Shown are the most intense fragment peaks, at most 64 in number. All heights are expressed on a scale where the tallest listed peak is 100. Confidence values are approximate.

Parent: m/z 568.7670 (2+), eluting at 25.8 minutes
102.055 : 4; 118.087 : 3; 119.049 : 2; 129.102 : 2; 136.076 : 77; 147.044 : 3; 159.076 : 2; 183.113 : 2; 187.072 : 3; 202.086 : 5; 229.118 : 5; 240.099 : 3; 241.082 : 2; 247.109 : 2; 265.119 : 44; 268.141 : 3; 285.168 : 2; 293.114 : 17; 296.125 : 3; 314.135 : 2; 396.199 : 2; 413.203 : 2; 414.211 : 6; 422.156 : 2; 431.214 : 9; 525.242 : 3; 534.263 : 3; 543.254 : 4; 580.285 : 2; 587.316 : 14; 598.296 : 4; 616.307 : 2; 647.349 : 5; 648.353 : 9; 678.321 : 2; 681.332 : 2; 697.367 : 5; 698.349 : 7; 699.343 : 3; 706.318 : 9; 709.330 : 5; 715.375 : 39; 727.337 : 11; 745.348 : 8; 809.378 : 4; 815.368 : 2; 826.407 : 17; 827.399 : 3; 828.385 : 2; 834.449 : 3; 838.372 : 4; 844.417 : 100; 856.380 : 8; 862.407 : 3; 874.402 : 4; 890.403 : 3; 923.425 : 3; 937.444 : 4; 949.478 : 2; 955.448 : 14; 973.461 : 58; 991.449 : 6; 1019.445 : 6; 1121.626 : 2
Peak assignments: 431.21 [y4], 587.32 [y5], 715.38 [y6], 844.42 [y7], 973.46 [y8], 293.11 [b2], 422.16 [b3], 706.32 [b5], 413.20 [y4-H2O], 697.37 [y6-H2O], 698.35 [y6-NH3], 826.41 [y7-H2O], 955.45 [y8-H2O], 265.12 [a2], 678.32 [a5], 285.17 [QR internal], 396.20 [EQR-H2O internal], 414.21 [EQR internal], 543.25 [EEQR internal], 102.06 [imm. E], 136.08 [imm. Y]
Leading candidate: YEEQRTVDP (prob. 99%)
Modified residues: none
Molecular formula: C48H73N13O19
Matched intensity: 73%
Bonds covered: 5 of 8
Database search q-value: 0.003
Measured neutral mass: 1135.519 Da

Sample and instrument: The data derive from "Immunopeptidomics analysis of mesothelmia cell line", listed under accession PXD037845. Sample from Homo sapiens. The workflow contained no protease digestion step. The peptides were measured on Orbitrap Fusion.